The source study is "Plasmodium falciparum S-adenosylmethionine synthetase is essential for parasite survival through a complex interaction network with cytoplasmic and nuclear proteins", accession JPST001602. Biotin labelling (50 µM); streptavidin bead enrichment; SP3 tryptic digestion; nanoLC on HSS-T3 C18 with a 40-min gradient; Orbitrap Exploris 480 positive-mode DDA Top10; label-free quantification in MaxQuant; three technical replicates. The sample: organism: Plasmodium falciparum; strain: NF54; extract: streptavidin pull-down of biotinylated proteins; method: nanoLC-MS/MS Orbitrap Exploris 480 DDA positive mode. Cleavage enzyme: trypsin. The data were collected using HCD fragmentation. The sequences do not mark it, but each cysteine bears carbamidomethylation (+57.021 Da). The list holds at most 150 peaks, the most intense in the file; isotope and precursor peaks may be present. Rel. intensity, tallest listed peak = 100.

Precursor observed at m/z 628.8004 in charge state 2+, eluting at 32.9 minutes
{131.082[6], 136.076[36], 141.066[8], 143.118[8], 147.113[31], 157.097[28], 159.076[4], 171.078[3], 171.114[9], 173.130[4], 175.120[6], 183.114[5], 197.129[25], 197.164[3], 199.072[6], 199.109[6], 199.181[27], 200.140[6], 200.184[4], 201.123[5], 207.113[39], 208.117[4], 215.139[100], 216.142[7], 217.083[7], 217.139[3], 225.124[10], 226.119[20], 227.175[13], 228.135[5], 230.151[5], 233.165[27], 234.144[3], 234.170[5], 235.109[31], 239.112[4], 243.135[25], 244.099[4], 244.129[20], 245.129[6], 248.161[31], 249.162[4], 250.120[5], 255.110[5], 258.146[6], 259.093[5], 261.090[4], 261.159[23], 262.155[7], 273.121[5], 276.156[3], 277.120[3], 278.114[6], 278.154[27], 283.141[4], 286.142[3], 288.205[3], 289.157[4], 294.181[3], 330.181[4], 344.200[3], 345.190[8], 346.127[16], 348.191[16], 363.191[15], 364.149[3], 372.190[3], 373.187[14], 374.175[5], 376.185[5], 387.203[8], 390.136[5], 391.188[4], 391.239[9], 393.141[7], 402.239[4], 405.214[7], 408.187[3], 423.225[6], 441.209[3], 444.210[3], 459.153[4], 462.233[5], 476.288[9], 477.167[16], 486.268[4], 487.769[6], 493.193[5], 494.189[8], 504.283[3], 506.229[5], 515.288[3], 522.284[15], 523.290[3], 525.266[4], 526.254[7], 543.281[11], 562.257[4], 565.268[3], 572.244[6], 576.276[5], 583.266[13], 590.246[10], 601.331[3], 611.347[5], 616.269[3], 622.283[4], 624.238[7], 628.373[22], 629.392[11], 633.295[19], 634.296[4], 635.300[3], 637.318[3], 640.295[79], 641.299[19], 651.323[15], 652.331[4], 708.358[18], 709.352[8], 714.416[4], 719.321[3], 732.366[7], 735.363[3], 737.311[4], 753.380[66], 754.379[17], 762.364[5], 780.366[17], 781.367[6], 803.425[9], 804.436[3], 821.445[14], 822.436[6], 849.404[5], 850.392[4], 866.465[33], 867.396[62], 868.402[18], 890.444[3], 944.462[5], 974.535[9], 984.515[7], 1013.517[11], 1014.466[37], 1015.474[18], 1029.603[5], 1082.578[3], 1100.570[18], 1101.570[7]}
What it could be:
1. ELFSEEMIMK: very strong, 99%
Formula: C55H89N11O18S2 | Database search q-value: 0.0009 | Order not shown by the fragments: E1-L2
Ions assigned: 147.113 [y1+] | 215.139 [a2+] | 216.142 [a2+ iso1] | 225.124 [b2-H2O+] | 243.135 [b2+] | 278.154 [y2+] | 330.181 [internal-LFS-H2O] | 346.127 [internal-SEE] | 348.191 [internal-LFS] | 364.149 [internal-FSE] | 372.190 [b3-H2O+] | 374.175 [internal-EMI] | 390.136 [internal-EEM] | 391.239 [y3+] | 477.167 [internal-SEEM] | 493.193 [internal-FSEE] | 522.284 [y4+] | 523.290 [y4+ iso1] | 651.323 [y5+] | 652.331 [y5+ iso1] | 780.366 [y6+] | 781.367 [y6+ iso1] | 867.396 [y7+] | 868.402 [y7+ iso1] | 1014.466 [y8+] | 1015.474 [y8+ iso1]